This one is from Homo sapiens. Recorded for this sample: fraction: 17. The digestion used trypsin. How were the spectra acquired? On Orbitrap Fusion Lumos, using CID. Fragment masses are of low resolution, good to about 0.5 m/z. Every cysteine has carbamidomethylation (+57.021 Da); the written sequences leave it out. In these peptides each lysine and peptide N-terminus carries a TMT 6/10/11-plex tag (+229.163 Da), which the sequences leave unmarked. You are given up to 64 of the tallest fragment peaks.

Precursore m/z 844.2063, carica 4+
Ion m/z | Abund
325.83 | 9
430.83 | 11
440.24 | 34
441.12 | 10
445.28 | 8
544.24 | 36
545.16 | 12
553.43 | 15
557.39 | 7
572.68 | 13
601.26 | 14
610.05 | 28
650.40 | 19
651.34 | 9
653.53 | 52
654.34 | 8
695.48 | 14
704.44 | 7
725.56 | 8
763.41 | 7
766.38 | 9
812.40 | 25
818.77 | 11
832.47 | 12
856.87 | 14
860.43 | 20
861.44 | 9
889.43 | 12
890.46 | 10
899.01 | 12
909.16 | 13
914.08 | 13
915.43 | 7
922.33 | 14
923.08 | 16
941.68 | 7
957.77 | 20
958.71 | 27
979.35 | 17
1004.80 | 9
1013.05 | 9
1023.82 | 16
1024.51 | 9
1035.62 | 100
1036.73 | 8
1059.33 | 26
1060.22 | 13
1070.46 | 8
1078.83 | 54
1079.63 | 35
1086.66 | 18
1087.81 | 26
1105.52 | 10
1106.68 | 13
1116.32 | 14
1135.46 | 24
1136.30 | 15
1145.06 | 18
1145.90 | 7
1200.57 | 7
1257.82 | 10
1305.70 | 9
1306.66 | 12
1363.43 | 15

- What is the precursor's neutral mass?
  In daltons, 3372.796, from (m/z − 1.00728) × 4.

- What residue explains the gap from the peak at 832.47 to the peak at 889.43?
  They sit 56.96 apart, and that matches glycine (G) (residue mass 57.02).

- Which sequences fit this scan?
  LLTFQGSELSPELQAAMAGGGPEPLPLPPAR
Assignment confidence: near certain, 99%

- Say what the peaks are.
  y6++ = 325.83, y8++ = 430.83, y4 = 440.24, y4 isotope = 441.12, y5 = 553.43, b3 = 557.39, y6 = 650.40, y6 isotope = 651.34, b10++ = 653.53, b4 = 704.44, y7 = 763.41, y16++ or b12++ = 766.38, b5 = 832.47, y8 = 860.43, y8 isotope = 861.44, b6 = 889.43, y19++ or b15++ = 922.33, b17++ = 1023.82, b18++ = 1059.33, y22++ = 1078.83, y10 = 1086.66, b19++ = 1087.81, b8 = 1105.52, b20++ = 1116.32, b21++ = 1145.06, y12 = 1200.57, b23++ or y13 = 1257.82, b10 = 1305.70, b24++ = 1306.66

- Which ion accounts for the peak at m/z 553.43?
  For m/z 553.43, the assignment is y5: the last 5 residues (LPPAR), charge 1+.